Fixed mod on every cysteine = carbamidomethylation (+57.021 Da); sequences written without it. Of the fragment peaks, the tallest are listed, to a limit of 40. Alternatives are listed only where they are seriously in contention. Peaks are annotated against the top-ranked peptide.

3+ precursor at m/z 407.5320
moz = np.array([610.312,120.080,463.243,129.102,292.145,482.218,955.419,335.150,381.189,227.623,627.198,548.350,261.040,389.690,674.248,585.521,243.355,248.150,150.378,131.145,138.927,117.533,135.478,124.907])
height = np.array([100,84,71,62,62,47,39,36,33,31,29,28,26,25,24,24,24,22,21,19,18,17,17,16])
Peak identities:
- y3+ +CRK, 463.243
- y4+ +F, 610.312
- y7+ +DTE, 955.419
- b3+ +HKD, 381.189
- y1-H2O+, 129.102
- b2-H2O+, 248.150
- imm F, 120.080
Candidate sequences:
  HKDTEFCRK (very high, 98%)
Error: -2.1 ppm
Precursor neutral mass: 1219.574 Da
Residues whose order the peaks leave open: H1-K2, T4-E5, C7-K9

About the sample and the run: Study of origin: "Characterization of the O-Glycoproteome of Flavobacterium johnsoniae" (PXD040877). The sample was sourced from Flavobacterium johnsoniae UW101. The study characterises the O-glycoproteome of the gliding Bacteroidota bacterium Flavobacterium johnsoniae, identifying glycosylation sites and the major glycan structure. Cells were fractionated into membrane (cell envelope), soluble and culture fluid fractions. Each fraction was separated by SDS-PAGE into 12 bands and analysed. Sample details: strain: UW101; extract: SDS-PAGE gel bands, trypsin digest. The protein sample was treated with trypsin for digestion. Instrument = Orbitrap Fusion Lumos.